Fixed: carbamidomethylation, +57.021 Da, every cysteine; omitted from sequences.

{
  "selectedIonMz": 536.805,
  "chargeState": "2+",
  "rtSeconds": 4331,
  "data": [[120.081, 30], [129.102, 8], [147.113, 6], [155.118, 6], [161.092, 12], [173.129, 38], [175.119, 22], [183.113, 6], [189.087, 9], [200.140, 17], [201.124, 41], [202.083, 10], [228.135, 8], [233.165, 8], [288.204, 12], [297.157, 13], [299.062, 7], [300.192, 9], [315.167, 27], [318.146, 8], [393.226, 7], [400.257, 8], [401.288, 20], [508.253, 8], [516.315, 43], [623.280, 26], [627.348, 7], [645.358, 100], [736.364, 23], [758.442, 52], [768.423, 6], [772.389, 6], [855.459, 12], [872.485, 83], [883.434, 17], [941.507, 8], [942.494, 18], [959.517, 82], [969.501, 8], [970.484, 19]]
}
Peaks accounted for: 175.119 -> y1, 288.204 -> y2, 401.288 -> y3, 516.315 -> y4, 645.358 -> y5, 758.442 -> y6, 872.485 -> y7, 959.517 -> y8, 201.124 -> b2, 315.167 -> b3, 627.348 -> y5-H2O, 855.459 -> y7-NH3, 941.507 -> y8-H2O, 942.494 -> y8-NH3, 183.113 -> b2-H2O, 297.157 -> b3-H2O, 173.129 -> a2, 200.140 -> internal NL-CO, 202.083 -> internal SN, 228.135 -> internal NL
Suggested sequence: LSNLEDILR (confident, 99%)
Explained intensity: 73%; Cleavages seen: 8 of 8; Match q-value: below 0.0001; Measured neutral mass: 1071.595 Da; Order not fixed by the main ion series: none

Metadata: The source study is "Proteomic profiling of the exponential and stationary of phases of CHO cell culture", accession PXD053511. The material is from Cricetulus griseus. Recorded for this sample: strain: CHO-K1GS (non-antibody producing); material: cell pellet; medium: CD FortiCHO with 4 mM L-glutamine; treatment: cycloheximide before harvest; dose: 100 µg/ml for 5 min; time: 96 h (exponential phase). Proteolysis was carried out with trypsin. Setup: Orbitrap Eclipse, HCD.